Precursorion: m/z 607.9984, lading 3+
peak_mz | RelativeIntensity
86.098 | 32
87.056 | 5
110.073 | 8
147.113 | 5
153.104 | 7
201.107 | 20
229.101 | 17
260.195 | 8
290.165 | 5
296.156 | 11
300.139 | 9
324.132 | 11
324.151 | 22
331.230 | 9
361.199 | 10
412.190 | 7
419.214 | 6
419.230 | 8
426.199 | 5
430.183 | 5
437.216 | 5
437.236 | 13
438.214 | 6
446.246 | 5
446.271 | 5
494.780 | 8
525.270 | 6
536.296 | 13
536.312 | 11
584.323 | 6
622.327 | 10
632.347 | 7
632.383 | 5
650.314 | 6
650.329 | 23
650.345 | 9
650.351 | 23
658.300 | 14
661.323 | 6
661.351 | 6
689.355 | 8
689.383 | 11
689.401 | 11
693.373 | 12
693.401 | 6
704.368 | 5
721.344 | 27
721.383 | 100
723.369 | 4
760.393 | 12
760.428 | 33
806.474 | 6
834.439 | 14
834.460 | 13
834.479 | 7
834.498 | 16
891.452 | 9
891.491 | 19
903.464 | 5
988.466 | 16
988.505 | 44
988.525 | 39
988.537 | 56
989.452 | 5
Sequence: HWLVNAIPMAGSVDALK
Posterior probability: 0.99
Chemical formula: C83H132N22O22S; Explained intensity: 53%; Bond coverage: 14 of 16; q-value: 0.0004; Stretches of unproven order: H1-W2, S12-V13
Fragment matches:
86.098 → immonium L/I
87.056 → immonium N
110.073 → immonium H
147.113 → y1
201.107 → internal PM-28
229.101 → internal PM
260.195 → y2
296.156 → a2
300.139 → internal PMA
324.151 → b2
331.230 → y3
361.199 → b6(2+)
419.214 → b3-18
437.236 → b3
446.246 → y9(2+)
446.271 → y4
536.296 → b4
632.347 → y6
650.345 → b5
689.383 → y7
693.373 → y14(2+)
704.368 → b6-17
721.383 → b6
760.428 → y8
806.474 → a7
834.439 → y16-17(2+)
834.460 → b7
891.452 → y9
988.505 → y10

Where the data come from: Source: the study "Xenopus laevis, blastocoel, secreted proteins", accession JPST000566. Taxon: Xenopus laevis. Cleavage enzyme: trypsin.